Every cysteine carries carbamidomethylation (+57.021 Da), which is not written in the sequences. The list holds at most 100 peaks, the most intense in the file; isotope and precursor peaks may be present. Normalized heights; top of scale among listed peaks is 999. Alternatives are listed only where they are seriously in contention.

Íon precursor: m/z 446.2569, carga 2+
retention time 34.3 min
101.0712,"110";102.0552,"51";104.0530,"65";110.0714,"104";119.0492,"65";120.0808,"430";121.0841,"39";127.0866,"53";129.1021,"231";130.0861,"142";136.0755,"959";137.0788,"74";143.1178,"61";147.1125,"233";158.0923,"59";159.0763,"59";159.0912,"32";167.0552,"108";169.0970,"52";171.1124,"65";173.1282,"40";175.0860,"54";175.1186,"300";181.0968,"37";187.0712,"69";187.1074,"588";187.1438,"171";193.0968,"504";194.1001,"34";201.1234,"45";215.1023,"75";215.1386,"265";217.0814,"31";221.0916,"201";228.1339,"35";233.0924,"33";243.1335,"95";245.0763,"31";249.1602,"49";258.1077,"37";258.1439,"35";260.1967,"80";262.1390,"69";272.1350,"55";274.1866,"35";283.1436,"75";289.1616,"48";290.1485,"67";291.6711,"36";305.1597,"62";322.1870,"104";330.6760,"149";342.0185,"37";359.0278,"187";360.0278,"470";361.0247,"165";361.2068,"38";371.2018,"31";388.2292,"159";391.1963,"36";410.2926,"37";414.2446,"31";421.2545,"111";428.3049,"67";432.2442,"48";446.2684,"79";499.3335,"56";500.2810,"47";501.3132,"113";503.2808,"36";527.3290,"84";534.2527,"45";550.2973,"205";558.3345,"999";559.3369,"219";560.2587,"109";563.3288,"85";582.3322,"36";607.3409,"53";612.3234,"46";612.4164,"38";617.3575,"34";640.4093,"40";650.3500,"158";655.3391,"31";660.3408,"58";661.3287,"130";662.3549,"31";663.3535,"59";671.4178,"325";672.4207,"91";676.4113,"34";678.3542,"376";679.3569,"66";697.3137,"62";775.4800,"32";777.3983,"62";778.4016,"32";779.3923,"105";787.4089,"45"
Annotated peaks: 175.1186 y1, 289.1616 y2, 388.2292 y3, 501.3132 y4, 558.3345 y5, 671.4178 y6, 221.0916 b2, 391.1963 b4, 158.0923 y1-NH3, 272.1350 y2-NH3, 371.2018 y3-NH3, 193.0968 a2, 136.0755 imm. Y, 137.0788 imm. Y isotope, 194.1001 a2 isotope, 559.3369 y5 isotope, 672.4207 y6 isotope
Top hit: GYIGIVNR
P(correct): 0.99
Could also be: none
PTMs: none
Elemental formula: C40H66N12O11
Matched intensity: 35%
Bonds covered: 6 of 7
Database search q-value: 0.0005
Source protein: dynamin GTPase (LOC116296181, A0A6P8I518)
Protein positions: 230-237
Residues the ladder does not order: G1-Y2

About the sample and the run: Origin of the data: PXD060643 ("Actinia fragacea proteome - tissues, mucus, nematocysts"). Sample from Actinia fragacea. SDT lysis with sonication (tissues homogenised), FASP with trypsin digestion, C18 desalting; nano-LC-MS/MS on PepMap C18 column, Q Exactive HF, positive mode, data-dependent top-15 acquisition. Recorded for this sample: material: nematocysts; extract: SDT buffer protein extract, trypsin digest. The digest was prepared with trypsin. Acquisition was done on Q Exactive HF.